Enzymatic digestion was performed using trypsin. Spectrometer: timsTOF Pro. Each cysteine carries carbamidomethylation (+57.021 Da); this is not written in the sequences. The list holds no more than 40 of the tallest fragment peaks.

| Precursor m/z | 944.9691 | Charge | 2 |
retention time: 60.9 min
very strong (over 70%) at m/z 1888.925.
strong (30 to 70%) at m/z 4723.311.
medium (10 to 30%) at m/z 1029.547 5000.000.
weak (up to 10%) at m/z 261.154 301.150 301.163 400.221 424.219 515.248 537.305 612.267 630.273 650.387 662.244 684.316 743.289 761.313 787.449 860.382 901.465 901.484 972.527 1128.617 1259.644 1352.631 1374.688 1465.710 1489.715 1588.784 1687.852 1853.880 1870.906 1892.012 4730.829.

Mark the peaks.
y2+: 261.15
y3+: 424.22
y4+: 537.31
y5+: 650.39
y6+: 787.45
y7+: 901.48
y8+: 972.53
y9+: 1029.55
y10+: 1128.62
y11+: 1259.64
y12+: 1374.69
y13+: 1489.72
y14+: 1588.78
y15+: 1687.85
b3+: 301.15
b4+: 400.22
b5+: 515.25
b6+: 630.27
b7+: 761.31
b8+: 860.38
b13+: 1352.63
b14+: 1465.71
b6-H2O+: 612.27
p+: 1888.93

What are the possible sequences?
SNVVDDMVGANHLLYNK
Confidence: near certain, 99%